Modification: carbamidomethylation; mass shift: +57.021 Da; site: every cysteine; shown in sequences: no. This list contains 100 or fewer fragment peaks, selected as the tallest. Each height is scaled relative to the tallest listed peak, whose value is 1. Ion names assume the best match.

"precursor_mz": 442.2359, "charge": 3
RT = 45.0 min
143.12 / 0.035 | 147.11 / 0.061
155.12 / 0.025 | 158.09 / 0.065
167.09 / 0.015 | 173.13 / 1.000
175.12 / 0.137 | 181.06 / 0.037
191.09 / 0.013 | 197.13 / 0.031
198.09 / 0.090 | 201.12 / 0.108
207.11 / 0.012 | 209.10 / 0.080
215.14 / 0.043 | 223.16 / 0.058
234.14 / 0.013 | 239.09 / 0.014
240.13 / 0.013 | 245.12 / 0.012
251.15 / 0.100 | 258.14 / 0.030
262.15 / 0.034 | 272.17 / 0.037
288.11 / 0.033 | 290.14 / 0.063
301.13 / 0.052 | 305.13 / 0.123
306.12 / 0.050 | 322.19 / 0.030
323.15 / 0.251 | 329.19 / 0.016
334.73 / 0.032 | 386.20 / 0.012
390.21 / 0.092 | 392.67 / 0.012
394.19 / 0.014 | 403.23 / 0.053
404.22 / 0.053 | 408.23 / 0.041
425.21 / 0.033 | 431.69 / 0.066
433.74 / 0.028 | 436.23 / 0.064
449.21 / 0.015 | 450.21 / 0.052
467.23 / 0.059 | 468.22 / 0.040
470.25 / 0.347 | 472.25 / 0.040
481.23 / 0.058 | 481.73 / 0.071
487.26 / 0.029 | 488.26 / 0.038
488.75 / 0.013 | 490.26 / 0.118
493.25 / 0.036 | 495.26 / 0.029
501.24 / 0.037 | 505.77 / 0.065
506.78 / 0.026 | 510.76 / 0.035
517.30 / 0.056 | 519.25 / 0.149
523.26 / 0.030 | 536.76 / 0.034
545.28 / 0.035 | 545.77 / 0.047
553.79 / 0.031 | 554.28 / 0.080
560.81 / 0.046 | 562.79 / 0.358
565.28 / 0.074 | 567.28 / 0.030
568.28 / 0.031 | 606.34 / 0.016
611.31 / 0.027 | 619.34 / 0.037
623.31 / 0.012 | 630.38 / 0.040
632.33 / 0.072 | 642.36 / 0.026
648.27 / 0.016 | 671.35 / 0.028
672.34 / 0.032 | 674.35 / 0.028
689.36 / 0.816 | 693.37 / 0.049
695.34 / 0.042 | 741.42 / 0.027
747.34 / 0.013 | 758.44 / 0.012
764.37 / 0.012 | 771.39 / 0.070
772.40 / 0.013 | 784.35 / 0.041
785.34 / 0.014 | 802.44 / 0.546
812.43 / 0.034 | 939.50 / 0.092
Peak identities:
ion	m/z
y1	175.12
y2	262.15
y3	390.21
y4	519.25
y5	632.33
y6	689.36
y7	802.44
y8	939.50
y8 2+	470.25
y9 2+	505.77
y10 2+	562.79
y11 2+	619.34
b2	201.12
b4	386.20
b5	523.26
b7	693.37
y1-NH3	158.09
y2-NH3	245.12
y4-H2O	501.24
y6-H2O	671.35
y10-H2O 2+	553.79
y10-NH3 2+	554.28
b11-NH3 2+	567.28
a2	173.13
p-H2O 3+	436.23
int AH	209.10
int HL-CO	223.16
int HL	251.15
int AHL	322.19
int NAH	323.15
First choice: SINAHLGIEQSR
Assignment confidence: high, 99%
Modifications: none
Neutral mass: 1323.686 Da

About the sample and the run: Organism: Homo sapiens. Experimental condition: strain: NB4; material: cells; medium: RPMI-1640; method: label-free nanoLC-MS/MS, Q Exactive, Top10 HCD. The spectra were recorded with HCD fragmentation.